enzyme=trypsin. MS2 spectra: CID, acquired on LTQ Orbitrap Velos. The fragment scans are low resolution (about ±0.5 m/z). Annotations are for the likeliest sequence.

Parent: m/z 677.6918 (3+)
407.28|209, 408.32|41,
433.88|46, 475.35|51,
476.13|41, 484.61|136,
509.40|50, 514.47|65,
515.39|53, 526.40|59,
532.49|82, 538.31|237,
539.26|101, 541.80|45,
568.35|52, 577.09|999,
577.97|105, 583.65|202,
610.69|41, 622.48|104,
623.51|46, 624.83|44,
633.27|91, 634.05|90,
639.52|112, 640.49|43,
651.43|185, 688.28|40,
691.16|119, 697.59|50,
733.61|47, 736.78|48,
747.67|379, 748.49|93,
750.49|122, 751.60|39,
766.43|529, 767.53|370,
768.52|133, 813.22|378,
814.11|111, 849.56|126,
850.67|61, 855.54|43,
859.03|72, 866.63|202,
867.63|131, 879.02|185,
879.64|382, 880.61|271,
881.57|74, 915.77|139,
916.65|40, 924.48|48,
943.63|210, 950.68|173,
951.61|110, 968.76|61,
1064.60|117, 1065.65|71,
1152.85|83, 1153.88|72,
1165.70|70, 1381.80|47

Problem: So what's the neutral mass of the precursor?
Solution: The calculation (m/z − 1.00728) × 3 returns 2030.054 Da.

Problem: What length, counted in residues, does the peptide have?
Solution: Number of residues: 19.

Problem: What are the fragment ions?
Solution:
407.28	y3
408.32	y3 13C
433.88	b9 2+
475.35	b10-H2O 2+
484.61	b10 2+
509.40	b5-NH3
526.40	b5
532.49	b11-H2O 2+
538.31	y4
539.26	y4 13C
577.09	b12 2+
583.65	y10 2+
622.48	b6-NH3
623.51	b6-NH3 13C
639.52	b6
640.49	b6 13C
651.43	y5
691.16	b14 2+
747.67	b15 2+
750.49	b8-NH3
751.60	b8-NH3 13C
766.43	y6
813.22	b16 2+
849.56	b9-NH3
850.67	b9-NH3 13C
866.63	b9
879.64	y7
880.61	y7 13C
950.68	y8 or y18-H2O 2+
1064.60	y9
1065.65	y9 13C
1152.85	b12
1153.88	b12 13C
1165.70	y10

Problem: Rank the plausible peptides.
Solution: IALNNIGAVTNALDLMMEK
Confidence: confident, 99%

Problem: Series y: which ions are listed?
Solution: y3, y4, y5, y6, y7, y9 and y10.

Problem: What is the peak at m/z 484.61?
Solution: m/z 484.61 represents b10 2+, namely the first 10 residues (IALNNIGAVT), charge 2+.